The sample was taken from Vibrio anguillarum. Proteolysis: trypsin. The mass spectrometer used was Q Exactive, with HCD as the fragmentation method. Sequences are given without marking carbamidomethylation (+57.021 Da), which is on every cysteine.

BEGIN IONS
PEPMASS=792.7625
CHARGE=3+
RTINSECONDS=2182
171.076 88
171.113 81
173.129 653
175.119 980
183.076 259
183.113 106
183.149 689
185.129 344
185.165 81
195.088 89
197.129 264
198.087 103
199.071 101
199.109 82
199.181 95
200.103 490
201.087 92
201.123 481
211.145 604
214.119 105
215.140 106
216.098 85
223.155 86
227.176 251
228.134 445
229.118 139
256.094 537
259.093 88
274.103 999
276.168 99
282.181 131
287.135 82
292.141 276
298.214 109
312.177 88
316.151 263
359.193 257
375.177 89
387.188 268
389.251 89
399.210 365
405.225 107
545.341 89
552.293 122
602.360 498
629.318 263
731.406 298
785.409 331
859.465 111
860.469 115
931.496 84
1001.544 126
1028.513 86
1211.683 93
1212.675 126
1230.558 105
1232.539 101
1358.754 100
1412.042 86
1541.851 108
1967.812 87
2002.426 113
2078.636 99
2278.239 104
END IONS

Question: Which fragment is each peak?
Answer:
* 175.119 = y1
* 214.119 = int GGV
* 256.094 = b3-18
* 274.103 = b3
* 276.168 = y2
* 282.181 = int PLA
* 292.141 = int PGH
* 316.151 = int SDL
* 359.193 = a4
* 387.188 = b4
* 389.251 = y3
* 405.225 = int PGHI
* 545.341 = y5
* 552.293 = int PGHIF
* 602.360 = y6
* 731.406 = y7
* 859.465 = y8
* 860.469 = y8 M+1
* 1001.544 = y10
* 1211.683 = y12
* 1358.754 = y13

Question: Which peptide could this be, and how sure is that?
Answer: ASDLVQPGHIFPLAAQEGGVLTR
Chance of being right: 99%

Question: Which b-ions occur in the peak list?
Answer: b3 and b4.

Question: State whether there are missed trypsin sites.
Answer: Missed cleavages: none.